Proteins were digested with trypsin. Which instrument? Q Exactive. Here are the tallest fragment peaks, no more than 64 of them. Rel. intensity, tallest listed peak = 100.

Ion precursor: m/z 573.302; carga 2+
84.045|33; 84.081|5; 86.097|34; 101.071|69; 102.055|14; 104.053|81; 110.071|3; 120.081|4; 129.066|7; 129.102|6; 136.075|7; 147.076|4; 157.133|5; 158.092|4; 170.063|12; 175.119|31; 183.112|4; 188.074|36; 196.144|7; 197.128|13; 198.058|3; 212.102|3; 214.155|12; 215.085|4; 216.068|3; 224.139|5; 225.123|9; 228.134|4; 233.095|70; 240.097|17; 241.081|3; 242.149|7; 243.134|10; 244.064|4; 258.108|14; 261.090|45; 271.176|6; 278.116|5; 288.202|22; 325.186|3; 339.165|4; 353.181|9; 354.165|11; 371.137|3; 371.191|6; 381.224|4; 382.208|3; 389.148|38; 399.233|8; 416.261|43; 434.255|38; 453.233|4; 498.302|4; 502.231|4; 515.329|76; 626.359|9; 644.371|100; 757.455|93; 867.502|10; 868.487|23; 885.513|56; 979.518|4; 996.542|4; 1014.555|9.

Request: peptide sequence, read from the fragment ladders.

Charge 2+ and m/z 573.302 put the neutral mass of the precursor at 1144.589 Da.

y fragments, read from the C-terminus, starting with one water and one proton (19.018):
y1 175.119: +156.101 = R
y2 288.202: +113.083 = L/I
y3 416.261: +128.059 = Q
y4 515.329: +99.068 = V
y5 644.371: +129.042 = E
y6 757.455: +113.084 = L/I
y7 885.513: +128.058 = Q
y8 1014.555: +129.042 = E
Final y -> MH+: 131.04 = M

b ladder, read from the N-terminal end, beginning with a proton (1.007):
b2 261.090: +260.083 = a gap (could be E + M, in either order)
b3 389.148: +128.058 = Q
b4 502.231: +113.083 = L/I

The matching peptide is MEQLEVQLR; 1144.591 Da is its calculated mass. The ladders do not distinguish L from I.

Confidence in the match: 99%
Peak identities:
- 84.045: imm. E-H2O
- 86.097: imm. L/I
- 101.071: imm. Q
- 102.055: imm. E
- 104.053: imm. M
- 158.092: y1-NH3
- 175.119: y1
- 214.155: internal-QL-CO
- 225.123: internal-LE-H2O
- 228.134: internal-VQ
- 233.095: a2
- 240.097: internal-EQ-H2O
- 242.149: internal-QL
- 243.134: internal-LE
- 258.108: internal-EQ
- 261.090: b2
- 271.176: y2-NH3
- 288.202: y2
- 353.181: internal-EQL-H2O
- 371.137: b3-H2O
- 371.191: internal-EQL
- 389.148: b3
- 399.233: y3-NH3
- 416.261: y3
- 434.255: y7-H2O 2+
- 498.302: y4-NH3
- 502.231: b4
- 515.329: y4
- 626.359: y5-H2O
- 644.371: y5
- 757.455: y6
- 867.502: y7-H2O
- 868.487: y7-NH3
- 885.513: y7
- 996.542: y8-H2O
- 1014.555: y8